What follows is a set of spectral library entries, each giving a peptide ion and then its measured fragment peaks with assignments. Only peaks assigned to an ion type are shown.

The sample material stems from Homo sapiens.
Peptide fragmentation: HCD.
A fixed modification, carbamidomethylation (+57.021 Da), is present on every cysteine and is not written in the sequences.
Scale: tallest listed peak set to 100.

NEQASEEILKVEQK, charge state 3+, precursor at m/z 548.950
129.102(53%) y1-H2O; 147.112(19%) y1; 199.071(26%) int(SE-H2O); 216.097(76%) a2; 217.080(20%) int(SE); 226.082(32%) b2-H2O; 244.093(38%) b2; 257.159(16%) y2-H2O;
258.144(28%) y2-NH3; 275.170(30%) y2; 372.150(19%) b3; 493.792(17%) y8++; 503.283(41%) y4; 601.835(58%) y10++; 631.378(45%) y5; 637.353(100%) y11++;
692.373(41%) y12-H2O++; 692.868(82%) y12-NH3++; 701.379(36%) y12++; 744.454(57%) y6; 857.541(21%) y7; 986.581(22%) y8; 1202.668(11%) y10
Probability: 99%